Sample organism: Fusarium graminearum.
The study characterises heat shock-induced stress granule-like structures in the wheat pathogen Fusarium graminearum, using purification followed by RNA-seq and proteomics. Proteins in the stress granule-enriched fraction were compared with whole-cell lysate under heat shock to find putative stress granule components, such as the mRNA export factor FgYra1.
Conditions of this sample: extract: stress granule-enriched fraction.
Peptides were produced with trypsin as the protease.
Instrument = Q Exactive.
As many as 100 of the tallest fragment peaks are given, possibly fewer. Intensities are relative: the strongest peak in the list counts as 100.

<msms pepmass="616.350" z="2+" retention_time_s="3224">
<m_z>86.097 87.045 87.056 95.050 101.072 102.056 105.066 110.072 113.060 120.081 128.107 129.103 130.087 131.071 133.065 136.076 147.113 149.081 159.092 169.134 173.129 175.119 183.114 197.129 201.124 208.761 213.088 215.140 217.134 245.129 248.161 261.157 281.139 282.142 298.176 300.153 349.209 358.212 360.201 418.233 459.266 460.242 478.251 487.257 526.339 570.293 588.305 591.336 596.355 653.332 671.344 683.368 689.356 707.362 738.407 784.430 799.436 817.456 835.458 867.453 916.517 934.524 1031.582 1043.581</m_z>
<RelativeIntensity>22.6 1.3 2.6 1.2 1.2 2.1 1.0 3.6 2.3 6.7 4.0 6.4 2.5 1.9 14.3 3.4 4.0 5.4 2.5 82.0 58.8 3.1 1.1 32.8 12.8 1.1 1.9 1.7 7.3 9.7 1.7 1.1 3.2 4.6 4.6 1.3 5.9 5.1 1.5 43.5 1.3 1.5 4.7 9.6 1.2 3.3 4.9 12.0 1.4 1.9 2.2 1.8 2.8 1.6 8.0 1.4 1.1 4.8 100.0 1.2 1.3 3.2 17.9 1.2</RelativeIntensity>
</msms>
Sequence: SIPVPFLETTK - 0.99
PTMs: none | Chemical formula: C58H94N12O17 | Calculated mass: 1230.6860 Da | Intensity explained: 84% | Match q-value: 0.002 | Neutral mass: 1230.685 Da | Specificity: one end was not made by the enzyme | Order not shown by the fragments: S1-I2
Annotated peaks: L/I immonium = 86.097 | E immonium = 102.056 | F immonium = 120.081 | y1-H2O = 129.103 | y1-NH3 = 130.087 | y1 = 147.113 | int PV-CO = 169.134 | a2 = 173.129 | b2-H2O = 183.114 | int PV = 197.129 | b2 = 201.124 | int PF-CO = 217.134 | int PF = 245.129 | y2 = 248.161 | b3 = 298.176 | y3 = 349.209 | int PFL = 358.212 | y7^2 = 418.233 | y4-H2O = 460.242 | y4 = 478.251 | int PFLE = 487.257 | int PFLET = 588.305 | y5 = 591.336 | int PFLETT = 689.356 | y6 = 738.407 | y7 = 835.458 | y8-H2O = 916.517 | y8 = 934.524 | y9 = 1031.582